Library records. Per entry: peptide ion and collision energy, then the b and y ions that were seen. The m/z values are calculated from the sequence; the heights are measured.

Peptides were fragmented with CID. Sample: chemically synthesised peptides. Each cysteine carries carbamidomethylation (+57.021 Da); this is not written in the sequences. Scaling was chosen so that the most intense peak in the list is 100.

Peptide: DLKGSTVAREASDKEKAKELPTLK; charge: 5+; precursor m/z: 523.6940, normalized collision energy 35
147.113 <1> y1
179.110 <1> b3²⁺
181.126 <1> y3²⁺
229.652 <5> y4²⁺
251.137 <1> b5²⁺
260.197 <1> y2
286.194 <1> y5²⁺
300.524 <1> y8³⁺
310.179 <1> b9³⁺
343.222 <1> y9³⁺
350.716 <1> y6²⁺
351.195 <1> b7²⁺
353.193 <1> b10³⁺
357.213 <1> b3
361.245 <1> y3
376.872 <1> b11³⁺
386.236 <1> y10³⁺
386.714 <1> b8²⁺
405.882 <1> b12³⁺
414.235 <2> b4
414.763 <2> y7²⁺
444.225 <1> b13³⁺
458.297 <13> y4
467.277 <3> y12³⁺
496.287 <3> y13³⁺
501.267 <100> b5
514.329 <11> y9²⁺
529.285 <5> b10²⁺
529.937 <5> b15³⁺
562.981 <3> y15³⁺
564.804 <2> b11²⁺
571.381 <4> y5
572.636 <4> b16³⁺
578.850 <5> y10²⁺
602.314 <4> b6
608.320 <6> b12²⁺
615.014 <3> y16³⁺
639.013 <19> b18³⁺
642.898 <2> y11²⁺
665.833 <8> b13²⁺
671.716 <5> y18³⁺
700.411 <6> y12²⁺
700.424 <6> y6
701.383 <4> b7
705.399 <6> y19³⁺
719.722 <8> b20³⁺
729.881 <2> b14²⁺
734.409 <1> y20³⁺
743.927 <2> y13²⁺
753.417 <3> y21³⁺
772.420 <1> b8
779.446 <2> y14²⁺
785.755 <1> b22³⁺
794.402 <1> b15²⁺
796.115 <1> y22³⁺
823.450 <1> b23³⁺
828.519 <1> y7
843.967 <1> y15²⁺
858.450 <1> b16²⁺
893.968 <1> b17²⁺
899.556 <1> y8
922.018 <1> y16²⁺
928.521 <1> b9
957.536 <1> y17²⁺
1022.537 <1> b19²⁺
1027.651 <1> y9
1057.564 <1> b10
1057.594 <1> y19²⁺
1079.079 <1> b20²⁺
1127.605 <1> b21²⁺
1128.601 <1> b11
1129.621 <1> y21²⁺
1156.694 <1> y10
1215.633 <1> b12
1330.660 <1> b13

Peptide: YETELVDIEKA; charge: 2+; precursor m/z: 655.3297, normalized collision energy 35
218.150 <7> y2
288.155 <1> y5²⁺
293.113 <32> b2
347.193 <8> y3
394.161 <8> b3
394.232 <8> y7²⁺
458.753 <1> y8²⁺
460.277 <12> y4
509.277 <6> y9²⁺
523.203 <7> b4
573.798 <2> y10²⁺
575.304 <52> y5
610.806 <3> b10²⁺
636.288 <14> b5
674.372 <38> y6
735.356 <44> b6
787.456 <30> y7
850.383 <10> b7
916.499 <21> y8
963.467 <10> b8
1017.546 <100> y9
1092.510 <20> b9
1146.589 <3> y10
1220.604 <1> b10

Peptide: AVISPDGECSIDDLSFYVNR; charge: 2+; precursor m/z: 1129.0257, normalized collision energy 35
371.229 <2> b4
388.230 <6> y3
468.282 <1> b5
551.294 <22> y4
583.309 <2> b6
621.312 <2> y10²⁺
640.330 <1> b7
664.828 <1> y11²⁺
698.362 <20> y5
769.373 <4> b8
785.394 <37> y6
809.364 <1> y13²⁺
837.875 <1> y14²⁺
895.388 <1> y15²⁺
898.478 <20> y7
929.403 <3> b9
943.915 <100> y16²⁺
987.431 <100> y17²⁺
1013.505 <20> y8
1016.435 <5> b10
1043.973 <16> y18²⁺
1093.507 <4> y19²⁺
1241.616 <7> y10
1244.546 <4> b12
1328.648 <12> y11
1359.573 <8> b13
1472.657 <15> b14
1488.679 <11> y12
1559.689 <5> b15
1617.721 <2> y13
1674.743 <8> y14
1706.758 <9> b16
1789.770 <3> y15
1869.821 <6> b17
1886.823 <14> y16
1968.890 <6> b18
1973.854 <6> y17

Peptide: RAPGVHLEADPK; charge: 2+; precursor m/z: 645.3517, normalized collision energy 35
228.146 <1> b2
244.166 <31> y2
309.677 <1> b6²⁺
325.198 <1> b3
359.193 <1> y3
366.219 <1> b7²⁺
382.220 <1> b4
405.211 <1> y7²⁺
430.230 <4> y4
430.741 <4> b8²⁺
466.259 <1> b9²⁺
481.288 <2> b5
483.256 <1> y9²⁺
523.773 <13> b10²⁺
531.783 <1> y10²⁺
559.272 <2> y5
567.301 <1> y11²⁺
572.299 <2> b11²⁺
618.347 <2> b6
672.356 <1> y6
731.431 <2> b7
809.415 <1> y7
860.474 <9> b8
908.484 <1> y8
931.511 <2> b9
965.505 <1> y9
1046.538 <100> b10
1062.558 <1> y10
1133.595 <1> y11
1143.591 <1> b11

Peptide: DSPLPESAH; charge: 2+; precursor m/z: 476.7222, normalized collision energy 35
156.077 <10> y1
203.066 <4> b2
222.098 <1> y4²⁺
227.114 <1> y2
270.624 <1> y5²⁺
300.119 <3> b3
314.146 <2> y3
327.166 <1> y6²⁺
375.693 <100> y7²⁺
413.203 <20> b4
419.209 <10> y8²⁺
443.188 <5> y4
510.256 <2> b5
540.241 <66> y5
639.298 <2> b6
653.325 <5> y6
726.330 <1> b7
750.378 <13> y7
797.368 <5> b8
837.410 <1> y8